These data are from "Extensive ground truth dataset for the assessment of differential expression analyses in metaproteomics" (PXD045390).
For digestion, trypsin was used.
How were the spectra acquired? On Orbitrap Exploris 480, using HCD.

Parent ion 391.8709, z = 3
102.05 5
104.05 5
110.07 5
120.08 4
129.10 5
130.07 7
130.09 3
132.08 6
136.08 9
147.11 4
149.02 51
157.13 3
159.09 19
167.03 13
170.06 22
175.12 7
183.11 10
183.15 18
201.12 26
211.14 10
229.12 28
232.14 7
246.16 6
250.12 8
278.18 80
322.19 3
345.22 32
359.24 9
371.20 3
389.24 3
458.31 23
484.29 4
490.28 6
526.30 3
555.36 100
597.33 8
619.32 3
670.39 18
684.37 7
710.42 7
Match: WNYLAHLEK, probability 90%
Modifications: none | Elemental formula: C56H80N14O14 | Monoisotopic mass: 1172.5978 Da | Intensity explained: 12% | Bond coverage: 5 of 8 | Precursor neutral mass: 1172.591 Da | Residues whose order the peaks leave open: W1-Y3, L7-E8
Annotated peaks:
ion	m/z
Imm-E	102.05
Imm-H	110.07
y1-H2O	129.10
y1-NH3	130.09
Imm-Y	136.08
y1	147.11
Imm-W	159.09
y3	389.24
y4	526.30
y5	597.33
y6	710.42